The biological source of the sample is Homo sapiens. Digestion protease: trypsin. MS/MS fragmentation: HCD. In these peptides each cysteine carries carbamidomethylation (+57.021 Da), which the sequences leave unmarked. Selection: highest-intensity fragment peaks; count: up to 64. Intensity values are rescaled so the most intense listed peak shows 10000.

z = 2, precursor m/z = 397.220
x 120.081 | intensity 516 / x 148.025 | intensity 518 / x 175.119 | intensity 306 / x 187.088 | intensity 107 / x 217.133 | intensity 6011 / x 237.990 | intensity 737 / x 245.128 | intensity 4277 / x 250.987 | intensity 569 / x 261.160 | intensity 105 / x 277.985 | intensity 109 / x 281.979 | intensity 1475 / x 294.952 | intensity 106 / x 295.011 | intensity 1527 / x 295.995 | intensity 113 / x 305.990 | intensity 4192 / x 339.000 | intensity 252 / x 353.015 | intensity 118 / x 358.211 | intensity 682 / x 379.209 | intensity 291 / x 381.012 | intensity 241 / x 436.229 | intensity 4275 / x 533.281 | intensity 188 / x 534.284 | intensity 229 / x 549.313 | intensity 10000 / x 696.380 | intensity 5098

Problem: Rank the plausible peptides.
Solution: PFLGGFR
Conf.: 99%

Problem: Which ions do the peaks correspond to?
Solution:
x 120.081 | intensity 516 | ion immonium F / x 148.025 | intensity 518 | ion unknown / x 175.119 | intensity 306 | ion y_1+ / x 187.088 | intensity 107 | ion unknown / x 217.133 | intensity 6011 | ion a_2+ / x 237.990 | intensity 737 | ion unknown / x 245.128 | intensity 4277 | ion b_2+ / x 250.987 | intensity 569 | ion unknown / x 261.160 | intensity 105 | ion int FL / x 277.985 | intensity 109 | ion unknown / x 281.979 | intensity 1475 | ion unknown / x 294.952 | intensity 106 | ion unknown / x 295.011 | intensity 1527 | ion unknown / x 295.995 | intensity 113 | ion unknown / x 305.990 | intensity 4192 | ion unknown / x 339.000 | intensity 252 | ion unknown / x 353.015 | intensity 118 | ion unknown / x 358.211 | intensity 682 | ion b_3+ / x 379.209 | intensity 291 | ion y_3+ / x 381.012 | intensity 241 | ion unknown / x 436.229 | intensity 4275 | ion y_4+ / x 533.281 | intensity 188 | ion unknown / x 534.284 | intensity 229 | ion unknown / x 549.313 | intensity 10000 | ion y_5+ / x 696.380 | intensity 5098 | ion y_6+

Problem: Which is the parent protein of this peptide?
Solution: IQ motif and ubiquitin-like domain-containing protein (IQUB, Q8NA54), residues 251 to 257.

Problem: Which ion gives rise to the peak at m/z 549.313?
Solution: m/z 549.313 = y_5+; the last 5 residues (LGGFR), charge 1+.

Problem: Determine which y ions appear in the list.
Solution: y1, y3, y4, y5 and y6.